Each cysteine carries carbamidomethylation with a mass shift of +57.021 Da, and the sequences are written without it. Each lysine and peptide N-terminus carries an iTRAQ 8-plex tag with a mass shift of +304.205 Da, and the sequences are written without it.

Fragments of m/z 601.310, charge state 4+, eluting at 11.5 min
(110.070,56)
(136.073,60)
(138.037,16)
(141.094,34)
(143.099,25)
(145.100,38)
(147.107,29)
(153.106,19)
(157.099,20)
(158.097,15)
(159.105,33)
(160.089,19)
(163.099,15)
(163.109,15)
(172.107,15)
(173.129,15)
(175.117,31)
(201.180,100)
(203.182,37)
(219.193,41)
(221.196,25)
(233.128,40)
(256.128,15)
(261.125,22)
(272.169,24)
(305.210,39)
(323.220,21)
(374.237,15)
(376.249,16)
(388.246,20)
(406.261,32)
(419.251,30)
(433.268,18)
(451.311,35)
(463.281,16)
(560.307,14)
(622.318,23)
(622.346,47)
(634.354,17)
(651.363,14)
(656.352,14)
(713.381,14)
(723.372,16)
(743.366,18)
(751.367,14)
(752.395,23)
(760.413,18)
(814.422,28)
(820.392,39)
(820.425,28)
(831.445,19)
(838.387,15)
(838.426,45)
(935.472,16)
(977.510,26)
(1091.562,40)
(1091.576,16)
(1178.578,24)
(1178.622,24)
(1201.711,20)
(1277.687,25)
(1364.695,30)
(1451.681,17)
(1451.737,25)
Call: TTDESLSSVSPYASSTGRPR
Confidence: firm, 99%
Other contenders: -
Elemental formula: C93[13C]7H164N29[15N]O38
Backbone bonds with an ion: 12 of 19
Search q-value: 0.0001
Neutral mass: 2401.211 Da
Fragment assignments:
- 136.073: imm. Y
- 175.117: y1+
- 272.169: y2+
- 406.261: b1+
- 622.346: b3+
- 656.352: y6-NH3+
- 743.366: y7-NH3+
- 751.367: b4+
- 760.413: y7+
- 814.422: y8-NH3+
- 820.392: b5-H2O+
- 831.445: y8+
- 838.426: b5+
- 1091.562: y10+
- 1178.578: y11+
- 1364.695: y13+
- 1451.737: y14+

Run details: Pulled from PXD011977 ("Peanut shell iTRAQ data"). Derived from Arachis hypogaea. Sample conditions: run type: fraction series; material: shell; extract: high-pH reversed-phase peptide fraction; itraq channels: mixed treatment conditions. The proteins had been digested by trypsin. Data were collected on TripleTOF 5600.